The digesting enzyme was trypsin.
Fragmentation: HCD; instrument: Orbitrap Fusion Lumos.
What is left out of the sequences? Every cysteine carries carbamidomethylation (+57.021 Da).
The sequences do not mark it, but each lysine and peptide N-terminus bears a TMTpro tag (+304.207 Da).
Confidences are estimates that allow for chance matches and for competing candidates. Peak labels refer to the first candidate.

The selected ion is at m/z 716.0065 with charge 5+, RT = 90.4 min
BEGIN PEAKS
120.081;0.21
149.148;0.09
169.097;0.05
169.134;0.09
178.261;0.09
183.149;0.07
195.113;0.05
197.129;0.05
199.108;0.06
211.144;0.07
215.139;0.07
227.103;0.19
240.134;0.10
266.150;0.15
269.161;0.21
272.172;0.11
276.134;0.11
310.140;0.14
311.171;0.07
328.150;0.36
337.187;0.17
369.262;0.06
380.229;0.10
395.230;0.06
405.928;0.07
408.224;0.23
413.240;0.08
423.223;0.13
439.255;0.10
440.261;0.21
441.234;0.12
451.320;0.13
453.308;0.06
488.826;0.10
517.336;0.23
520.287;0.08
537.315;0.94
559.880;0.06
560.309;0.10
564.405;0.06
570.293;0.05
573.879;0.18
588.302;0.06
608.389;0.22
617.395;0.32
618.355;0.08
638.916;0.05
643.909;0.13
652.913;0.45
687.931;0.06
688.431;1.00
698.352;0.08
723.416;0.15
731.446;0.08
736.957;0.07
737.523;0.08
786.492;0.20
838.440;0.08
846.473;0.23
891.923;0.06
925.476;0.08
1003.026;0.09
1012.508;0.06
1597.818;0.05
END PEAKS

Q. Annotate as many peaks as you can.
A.
688.43 → b_9^2+
537.32 → y_5
652.91 → b_8^2+
617.40 → b_7^2+
408.22 → internal PPAAA
517.34 → b_5^2+
608.39 → b_7-H2O^2+
120.08 → imm F
269.16 → y_5^2+
440.26 → y_4
786.49 → b_11^2+
573.88 → b_6^2+
337.19 → internal PPAA
266.15 → internal PPA
723.42 → y_7
643.91 → b_8-H2O^2+
272.17 → y_2
488.83 → b_4^2+
240.13 → internal PAA
439.26 → internal PLLD
1003.03 → y_20^2+
169.13 → internal PV-CO
737.52 → b_1
925.48 → y_9
520.29 → y_5-NH3
838.44 → y_8
211.14 → internal PL
736.96 → b_10^2+
311.17 → internal PAAA
183.15 → internal PL-CO
453.31 → b_3^2+
1012.51 → y_10
369.26 → b_1^2+
1597.82 → y_15
195.11 → internal PP
197.13 → internal PV
169.10 → internal PA

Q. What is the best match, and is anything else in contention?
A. KPAAGLSAAPVPPAAAPLLDFSSDSVPPAPR
Confidence in the match: very high, 99%
Not ruled out: none

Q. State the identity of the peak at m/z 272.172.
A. m/z 272.172 = y_2; the last 2 residues (PR), charge 1+.

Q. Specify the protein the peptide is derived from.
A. Reticulon-4 (Rtn4, Q99P72), residues 59 to 89.